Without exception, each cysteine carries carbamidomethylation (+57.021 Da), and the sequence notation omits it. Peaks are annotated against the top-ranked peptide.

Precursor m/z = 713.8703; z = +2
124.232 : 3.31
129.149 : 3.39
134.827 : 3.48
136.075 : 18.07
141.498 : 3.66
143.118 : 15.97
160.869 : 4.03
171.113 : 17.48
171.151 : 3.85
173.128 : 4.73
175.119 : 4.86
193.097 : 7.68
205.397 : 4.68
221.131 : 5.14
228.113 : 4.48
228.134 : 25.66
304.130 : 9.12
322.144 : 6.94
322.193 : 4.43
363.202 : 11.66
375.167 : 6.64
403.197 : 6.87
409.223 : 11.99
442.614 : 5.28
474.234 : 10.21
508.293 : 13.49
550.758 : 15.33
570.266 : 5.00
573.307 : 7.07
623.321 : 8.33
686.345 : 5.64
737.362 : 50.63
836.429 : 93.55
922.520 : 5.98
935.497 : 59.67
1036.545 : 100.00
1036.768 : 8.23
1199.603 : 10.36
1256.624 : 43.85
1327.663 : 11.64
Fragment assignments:
- y1 +R, 175.119
- y2 +F, 322.193
- y3 +S, 409.223
- y4 +V, 508.293
- y5 +D, 623.321
- y6 +N, 737.362
- y7 +V, 836.429
- y8 +V, 935.497
- y9 +T, 1036.545
- y10 +Y, 1199.603
- y11 +G, 1256.624
- y12 +A, 1327.663
- b2 +VA, 171.113
- b3 +G, 228.134
- b5-H2O, 474.234
- b6-H2O, 573.307
- a2, 143.118
- Imm-Y, 136.075
Top hit: VAGYTVVNDVSFR, almost certain, 99%
Mods: none
Elemental formula: C64H99N17O20
Theoretical neutral mass: 1425.7252 Da
Precursor mass error: +0.6 ppm
Intensity explained: 79%
Bonds covered: 12 of 12
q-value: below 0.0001
Protein match: Ureidoglycolate lyase (FEAC_00460, A0A0D8FY25)
Location: 144-156
Precursor neutral mass: 1425.726 Da
Residues the ladder does not order: none

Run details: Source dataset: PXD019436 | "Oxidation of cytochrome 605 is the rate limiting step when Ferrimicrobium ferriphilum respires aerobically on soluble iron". Origin (species): Ferrimicrobium acidiphilum DSM 19497. Conditions of this sample: strain: DSM 19497; material: cells. Peptides were generated by digestion with trypsin. Recorded with HCD fragmentation (instrument: Orbitrap Fusion).